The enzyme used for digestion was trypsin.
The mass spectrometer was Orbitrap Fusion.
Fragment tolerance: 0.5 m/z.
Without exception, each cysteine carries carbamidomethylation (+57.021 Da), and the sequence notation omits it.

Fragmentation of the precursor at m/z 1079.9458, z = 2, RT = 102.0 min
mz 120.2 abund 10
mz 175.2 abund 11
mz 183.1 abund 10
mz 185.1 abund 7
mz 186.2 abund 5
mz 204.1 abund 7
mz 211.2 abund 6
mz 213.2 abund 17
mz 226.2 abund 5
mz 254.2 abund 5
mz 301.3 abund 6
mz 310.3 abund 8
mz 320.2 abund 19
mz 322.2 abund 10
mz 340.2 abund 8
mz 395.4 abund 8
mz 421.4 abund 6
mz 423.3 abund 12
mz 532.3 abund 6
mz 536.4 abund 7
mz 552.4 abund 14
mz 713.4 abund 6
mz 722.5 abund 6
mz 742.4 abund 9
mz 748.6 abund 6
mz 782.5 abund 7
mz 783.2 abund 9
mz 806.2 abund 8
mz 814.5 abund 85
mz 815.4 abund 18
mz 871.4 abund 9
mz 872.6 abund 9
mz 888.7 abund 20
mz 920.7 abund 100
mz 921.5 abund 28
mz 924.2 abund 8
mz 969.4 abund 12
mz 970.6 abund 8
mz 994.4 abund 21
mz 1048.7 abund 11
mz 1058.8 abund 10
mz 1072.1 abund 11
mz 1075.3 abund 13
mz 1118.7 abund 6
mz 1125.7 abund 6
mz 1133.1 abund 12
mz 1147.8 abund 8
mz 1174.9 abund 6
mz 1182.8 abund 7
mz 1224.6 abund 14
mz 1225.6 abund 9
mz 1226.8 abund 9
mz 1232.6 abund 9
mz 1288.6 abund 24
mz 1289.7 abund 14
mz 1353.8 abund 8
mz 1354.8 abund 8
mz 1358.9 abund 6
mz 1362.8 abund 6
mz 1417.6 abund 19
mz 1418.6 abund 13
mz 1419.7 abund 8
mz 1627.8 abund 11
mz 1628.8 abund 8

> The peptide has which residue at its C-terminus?
The residue is arginine (R).

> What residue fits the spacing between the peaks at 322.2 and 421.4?
The residue mass of valine (V) is 99.1, which matches the gap of 99.2.

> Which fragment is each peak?
imm(F) 120.2; y1 175.2; b3 320.2; y2 322.2; y3 421.4; b5 532.3; y4 536.4; y5 722.5; b7 742.4; y13++ 814.5; b8 871.4; y15++ 920.7; y7 969.4; y16++ 994.4; b10 1075.3; y10 1288.6; y10 isotope 1289.7; y11 1417.6; y11 isotope 1418.6; y13 1627.8; y13 isotope 1628.8

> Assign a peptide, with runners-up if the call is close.
DGFPDPIEGM[Oxidation]DSCWDVFR (0.99)

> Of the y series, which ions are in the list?
y1, y2, y3, y4, y5, y7, y10, y11, y13, y15 and y16.

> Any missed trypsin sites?
No missed sites.

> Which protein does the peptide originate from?
Long chain acyl-CoA synthetase 4 (LACS4, Q9T0A0), residues 35 to 52 (not unique: other genes encoding it, 3).